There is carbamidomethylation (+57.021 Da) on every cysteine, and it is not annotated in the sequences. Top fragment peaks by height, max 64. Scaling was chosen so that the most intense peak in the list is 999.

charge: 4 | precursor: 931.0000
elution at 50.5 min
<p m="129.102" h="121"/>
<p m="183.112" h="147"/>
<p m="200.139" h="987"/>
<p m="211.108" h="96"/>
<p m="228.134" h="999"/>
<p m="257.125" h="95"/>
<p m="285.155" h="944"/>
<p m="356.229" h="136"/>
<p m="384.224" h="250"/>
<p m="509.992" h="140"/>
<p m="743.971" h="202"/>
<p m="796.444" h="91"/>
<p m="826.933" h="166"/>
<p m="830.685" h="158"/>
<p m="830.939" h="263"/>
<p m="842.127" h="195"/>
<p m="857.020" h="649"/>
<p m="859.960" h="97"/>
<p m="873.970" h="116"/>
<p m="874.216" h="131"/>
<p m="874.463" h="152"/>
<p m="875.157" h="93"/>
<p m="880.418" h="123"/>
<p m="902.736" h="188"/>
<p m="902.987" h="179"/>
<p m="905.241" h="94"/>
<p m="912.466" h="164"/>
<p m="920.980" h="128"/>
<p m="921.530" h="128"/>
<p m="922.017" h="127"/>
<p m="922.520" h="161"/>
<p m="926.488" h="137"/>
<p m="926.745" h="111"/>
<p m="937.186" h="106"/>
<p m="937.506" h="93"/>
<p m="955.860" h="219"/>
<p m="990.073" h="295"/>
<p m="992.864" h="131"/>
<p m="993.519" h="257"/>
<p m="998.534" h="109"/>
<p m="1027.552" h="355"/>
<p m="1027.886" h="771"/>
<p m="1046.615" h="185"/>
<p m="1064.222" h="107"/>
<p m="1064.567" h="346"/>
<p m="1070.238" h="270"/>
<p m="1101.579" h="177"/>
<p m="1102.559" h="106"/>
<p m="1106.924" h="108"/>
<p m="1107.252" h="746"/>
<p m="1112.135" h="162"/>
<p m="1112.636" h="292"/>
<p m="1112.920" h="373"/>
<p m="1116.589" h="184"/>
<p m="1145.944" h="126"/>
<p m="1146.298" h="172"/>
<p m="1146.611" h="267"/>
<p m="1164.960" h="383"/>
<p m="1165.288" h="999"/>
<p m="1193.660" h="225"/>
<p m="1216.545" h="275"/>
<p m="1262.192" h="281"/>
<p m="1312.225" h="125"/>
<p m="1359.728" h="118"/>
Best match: NLGVQQSQGWVHYMIHEPEPHILLFRRPLPK isolated at M+1
Confidence: probable
Modified residues: none; Elemental formula: C172H263N49O42S; Calculated monoisotopic mass: 3718.9671 Da; Explained intensity: 64%; Backbone bonds with an ion: 15 of 30; Protein: Cyclin-dependent kinases regulatory subunit 1 (CKS1B, P61024); Measured neutral mass: 3719.971 Da (M+1 peak); Order not fixed by the main ion series: N1-L2, G9-V11, P18-E19, P20-K31
Peaks accounted for:
<p m="129.102" h="121"/> <y1-H2O>
<p m="183.112" h="147"/> <?>
<p m="200.139" h="987"/> <a2>
<p m="211.108" h="96"/> <b2-NH3>
<p m="228.134" h="999"/> <b2>
<p m="257.125" h="95"/> <QQ internal>
<p m="285.155" h="944"/> <b3>
<p m="356.229" h="136"/> <a4>
<p m="384.224" h="250"/> <b4>
<p m="509.992" h="140"/> <?>
<p m="743.971" h="202"/> <y12^2>
<p m="796.444" h="91"/> <?>
<p m="826.933" h="166"/> <?>
<p m="830.685" h="158"/> <?>
<p m="830.939" h="263"/> <?>
<p m="842.127" h="195"/> <?>
<p m="857.020" h="649"/> <y14^2>
<p m="859.960" h="97"/> <?>
<p m="873.970" h="116"/> <y29^4>
<p m="874.216" h="131"/> <y29^4 iso1>
<p m="874.463" h="152"/> <y29^4 iso2>
<p m="875.157" h="93"/> <?>
<p m="880.418" h="123"/> <?>
<p m="902.736" h="188"/> <?>
<p m="902.987" h="179"/> <?>
<p m="905.241" h="94"/> <?>
<p m="912.466" h="164"/> <?>
<p m="920.980" h="128"/> <?>
<p m="921.530" h="128"/> <y15^2>
<p m="922.017" h="127"/> <?>
<p m="922.520" h="161"/> <?>
<p m="926.488" h="137"/> <precursor-NH3^4>
<p m="926.745" h="111"/> <precursor-NH3^4 iso1>
<p m="937.186" h="106"/> <?>
<p m="937.506" h="93"/> <?>
<p m="955.860" h="219"/> <y23^3>
<p m="990.073" h="295"/> <y16^2>
<p m="992.864" h="131"/> <?>
<p m="993.519" h="257"/> <?>
<p m="998.534" h="109"/> <y24^3>
<p m="1027.552" h="355"/> <y25^3>
<p m="1027.886" h="771"/> <y25^3 iso1>
<p m="1046.615" h="185"/> <y17^2>
<p m="1064.222" h="107"/> <?>
<p m="1064.567" h="346"/> <?>
<p m="1070.238" h="270"/> <y26^3>
<p m="1101.579" h="177"/> <?>
<p m="1102.559" h="106"/> <?>
<p m="1106.924" h="108"/> <?>
<p m="1107.252" h="746"/> <?>
<p m="1112.135" h="162"/> <y18^2>
<p m="1112.636" h="292"/> <y18^2 iso1>
<p m="1112.920" h="373"/> <y27^3>
<p m="1116.589" h="184"/> <?>
<p m="1145.944" h="126"/> <y28^3>
<p m="1146.298" h="172"/> <?>
<p m="1146.611" h="267"/> <?>
<p m="1164.960" h="383"/> <y29^3>
<p m="1165.288" h="999"/> <y29^3 iso1>
<p m="1193.660" h="225"/> <y19^2>
<p m="1216.545" h="275"/> <?>
<p m="1262.192" h="281"/> <y20^2>
<p m="1312.225" h="125"/> <?>
<p m="1359.728" h="118"/> <?>

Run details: The sample was sourced from Homo sapiens. Proteolytic enzyme: trypsin. The spectra were recorded with HCD fragmentation.